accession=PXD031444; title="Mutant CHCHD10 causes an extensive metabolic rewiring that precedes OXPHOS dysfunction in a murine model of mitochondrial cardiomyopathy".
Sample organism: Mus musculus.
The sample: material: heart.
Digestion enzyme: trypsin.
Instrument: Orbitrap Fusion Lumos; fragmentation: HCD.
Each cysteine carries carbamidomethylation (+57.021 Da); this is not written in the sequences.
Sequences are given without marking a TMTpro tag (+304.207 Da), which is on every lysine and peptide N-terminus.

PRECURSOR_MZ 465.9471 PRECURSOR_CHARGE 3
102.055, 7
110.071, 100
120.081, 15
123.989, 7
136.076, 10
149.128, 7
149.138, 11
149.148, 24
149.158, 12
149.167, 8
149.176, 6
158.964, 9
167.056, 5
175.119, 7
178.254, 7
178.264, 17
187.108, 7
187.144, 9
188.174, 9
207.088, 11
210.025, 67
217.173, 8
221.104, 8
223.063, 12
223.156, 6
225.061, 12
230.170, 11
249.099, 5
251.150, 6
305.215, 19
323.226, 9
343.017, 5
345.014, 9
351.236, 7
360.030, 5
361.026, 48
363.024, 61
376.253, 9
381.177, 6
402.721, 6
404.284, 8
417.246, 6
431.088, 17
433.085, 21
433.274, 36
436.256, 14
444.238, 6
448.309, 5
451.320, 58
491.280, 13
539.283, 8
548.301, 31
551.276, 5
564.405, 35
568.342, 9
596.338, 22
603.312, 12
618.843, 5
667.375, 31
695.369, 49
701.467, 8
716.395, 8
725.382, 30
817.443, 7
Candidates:
- ADGFHLK (very strong)
Monoisotopic mass: 1394.8167 Da
Matched intensity: 36%
Bonds covered: 6 of 6
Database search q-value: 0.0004
Protein's organism: Mus musculus
Precursor neutral mass: 1394.819 Da
Order not shown by the fragments: none
What each peak is:
110.071: immonium H
451.320: y1
695.369: b4
564.405: y2
667.375: a4
548.301: b3
305.215: intact tag
120.081: immonium F
491.280: b2
376.253: b1
701.467: y3
351.236: y3^2